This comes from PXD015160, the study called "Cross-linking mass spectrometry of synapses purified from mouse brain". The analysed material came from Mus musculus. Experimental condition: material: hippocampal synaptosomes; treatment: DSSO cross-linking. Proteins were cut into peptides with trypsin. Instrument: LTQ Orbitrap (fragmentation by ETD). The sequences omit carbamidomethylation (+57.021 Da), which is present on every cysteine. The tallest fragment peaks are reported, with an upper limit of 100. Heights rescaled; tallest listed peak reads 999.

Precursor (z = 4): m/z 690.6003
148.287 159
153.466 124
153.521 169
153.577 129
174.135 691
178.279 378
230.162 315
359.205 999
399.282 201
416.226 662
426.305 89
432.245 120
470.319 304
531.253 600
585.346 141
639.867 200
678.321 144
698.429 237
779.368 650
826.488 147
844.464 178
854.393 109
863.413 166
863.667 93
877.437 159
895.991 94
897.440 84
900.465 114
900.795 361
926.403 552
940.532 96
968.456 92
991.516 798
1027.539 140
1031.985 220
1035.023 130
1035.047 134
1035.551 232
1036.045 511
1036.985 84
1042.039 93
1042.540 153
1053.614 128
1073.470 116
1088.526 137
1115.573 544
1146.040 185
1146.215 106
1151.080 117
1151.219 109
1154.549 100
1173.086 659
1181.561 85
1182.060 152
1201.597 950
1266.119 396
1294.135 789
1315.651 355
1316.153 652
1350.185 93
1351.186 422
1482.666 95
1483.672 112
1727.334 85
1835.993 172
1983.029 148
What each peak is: 174.135: c1, 230.162: z2, 359.205: z3, 399.282: c3, 416.226: z4, 432.245: y4, 470.319: c4, 531.253: z5, 585.346: c5, 639.867: c12^2, 678.321: z6, 698.429: c6, 779.368: z7, 826.488: c7, 844.464: c16^2, 854.393: z16^2, 877.437: c24^3, 926.403: z8, 940.532: c8, 991.516: c18^2, 1031.985: z19^2, 1042.039: c19^2, 1042.540: c19^2+i, 1053.614: c9, 1073.470: z9, 1088.526: z20^2, 1115.573: c20^2, 1146.040: z21^2, 1173.086: c21^2, 1181.561: z22^2, 1182.060: z22^2+i, 1201.597: c22^2, 1266.119: c23^2, 1294.135: z24^2, 1315.651: c24^2, 1316.153: c24^2+i, 1482.666: z13, 1483.672: z13+1
Best hit: RKPADLQNLAPGTNPPFM[+15.9949]TFDGEVK
Confidence in the match: 0.99
Mods: oxidation on M18; Theoretical neutral mass: 2758.3749 Da; Error: -1.0 ppm; Share of listed intensity explained: 74%; Cleavages seen: 18 of 24; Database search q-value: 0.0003; Protein: Chloride intracellular channel protein 6 (Clic6, Q8BHB9); Species: Mus musculus; Neutral mass: 2758.372 Da; Residues the ladder does not order: K2-P3, A10-G12, T13-P16